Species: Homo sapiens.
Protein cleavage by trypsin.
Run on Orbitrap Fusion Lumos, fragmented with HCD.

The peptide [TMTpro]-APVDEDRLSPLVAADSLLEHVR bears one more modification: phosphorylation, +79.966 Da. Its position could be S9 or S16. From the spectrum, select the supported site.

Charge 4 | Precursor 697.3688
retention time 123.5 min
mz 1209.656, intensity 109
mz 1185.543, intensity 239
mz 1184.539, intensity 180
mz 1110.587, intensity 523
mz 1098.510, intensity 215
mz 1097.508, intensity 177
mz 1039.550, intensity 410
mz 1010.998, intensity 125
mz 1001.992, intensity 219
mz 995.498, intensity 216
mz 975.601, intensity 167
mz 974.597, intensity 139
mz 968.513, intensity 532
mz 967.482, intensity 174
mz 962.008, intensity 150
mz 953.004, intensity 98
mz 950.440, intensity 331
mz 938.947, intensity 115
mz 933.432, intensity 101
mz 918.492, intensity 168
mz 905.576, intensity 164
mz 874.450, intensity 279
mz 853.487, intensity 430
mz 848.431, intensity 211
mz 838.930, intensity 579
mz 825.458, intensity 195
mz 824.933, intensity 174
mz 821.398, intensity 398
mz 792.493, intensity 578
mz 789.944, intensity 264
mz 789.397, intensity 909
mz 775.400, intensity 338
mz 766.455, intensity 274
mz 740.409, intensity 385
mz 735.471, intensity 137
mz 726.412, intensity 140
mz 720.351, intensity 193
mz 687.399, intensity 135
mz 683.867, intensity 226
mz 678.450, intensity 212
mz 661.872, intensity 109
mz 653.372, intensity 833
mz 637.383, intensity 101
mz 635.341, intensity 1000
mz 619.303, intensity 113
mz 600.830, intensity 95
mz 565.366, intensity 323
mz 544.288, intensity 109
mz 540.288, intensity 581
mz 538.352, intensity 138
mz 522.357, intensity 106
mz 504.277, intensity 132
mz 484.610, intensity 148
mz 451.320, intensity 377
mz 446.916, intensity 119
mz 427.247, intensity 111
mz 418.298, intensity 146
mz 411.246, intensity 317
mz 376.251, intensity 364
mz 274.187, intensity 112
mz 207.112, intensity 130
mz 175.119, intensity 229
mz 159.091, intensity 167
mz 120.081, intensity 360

Placement on S9 fits b11 2+ at 789.397, b12 2+ at 838.930 and y8 at 968.513; placement on S16 does not. The modified residue is S9: [TMTpro]-APVDEDRLS[Phospho]PLVAADSLLEHVR.

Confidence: secure
Annotated peaks:
- y1, 175.119
- y2, 274.187
- b1, 376.251
- y3, 411.246
- y7 2+, 427.247
- y4, 540.288
- b7 2+, 544.288
- b8 2+, 600.830
- b9-H3PO4 2+, 635.341
- y5, 653.372
- y12 2+, 661.872
- b10-H3PO4 2+, 683.867
- b4, 687.399
- b11-H3PO4 2+, 740.409
- y6, 766.455
- b11 2+, 789.397
- b12-H3PO4 2+, 789.944
- b13-H3PO4 2+, 825.458
- b12 2+, 838.930
- y7, 853.487
- b13 2+, 874.450
- b15-H3PO4 2+, 918.492
- b16-H3PO4 2+, 962.008
- b15 2+, 967.482
- y8, 968.513
- b16-H2O 2+, 1001.992
- b16 2+, 1010.998
- y9, 1039.550
- y10, 1110.587
- y11, 1209.656